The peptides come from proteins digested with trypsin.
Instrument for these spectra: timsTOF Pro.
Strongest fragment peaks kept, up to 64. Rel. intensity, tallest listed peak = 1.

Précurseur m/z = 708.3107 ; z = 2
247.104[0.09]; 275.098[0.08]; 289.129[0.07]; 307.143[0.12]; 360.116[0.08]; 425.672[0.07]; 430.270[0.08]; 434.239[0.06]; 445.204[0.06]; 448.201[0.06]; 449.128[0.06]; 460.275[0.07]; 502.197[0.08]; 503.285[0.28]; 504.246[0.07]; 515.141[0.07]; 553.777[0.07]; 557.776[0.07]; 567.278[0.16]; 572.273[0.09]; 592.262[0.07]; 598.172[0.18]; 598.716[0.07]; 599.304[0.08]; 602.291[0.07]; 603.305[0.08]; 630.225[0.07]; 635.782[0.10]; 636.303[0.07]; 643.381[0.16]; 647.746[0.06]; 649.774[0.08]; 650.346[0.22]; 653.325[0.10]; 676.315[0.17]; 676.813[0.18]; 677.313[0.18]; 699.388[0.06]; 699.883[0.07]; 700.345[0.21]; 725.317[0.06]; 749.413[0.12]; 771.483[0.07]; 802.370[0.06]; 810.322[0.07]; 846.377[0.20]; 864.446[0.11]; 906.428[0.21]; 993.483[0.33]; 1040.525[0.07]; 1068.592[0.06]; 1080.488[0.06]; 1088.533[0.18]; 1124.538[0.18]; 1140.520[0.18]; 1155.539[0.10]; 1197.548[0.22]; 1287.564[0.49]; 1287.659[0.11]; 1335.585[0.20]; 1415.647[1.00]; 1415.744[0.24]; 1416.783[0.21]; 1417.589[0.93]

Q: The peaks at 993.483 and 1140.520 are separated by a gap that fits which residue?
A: The peaks are 147.037 apart, matching methionine (M) with oxidation with residue mass 147.035.

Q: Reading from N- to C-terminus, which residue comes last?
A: Lysine (K).

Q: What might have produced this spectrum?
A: SMGM(ox)EDVFDLQK
Probability: 98%

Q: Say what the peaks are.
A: 503.285 = y4; 650.346 = y5; 676.315 = precursor-CH4SO 2+; 676.813 = precursor-CH4SO 2+ M+1; 677.313 = precursor-CH4SO 2+ M+2; 749.413 = y6; 864.446 = y7; 993.483 = y8; 1140.520 = y9; 1197.548 = y10

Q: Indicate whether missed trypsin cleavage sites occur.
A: Count: 0.

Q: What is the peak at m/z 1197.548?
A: The identity of the m/z 1197.548 peak is y10: the last 10 residues (GMEDVFDLQK), charge 1+.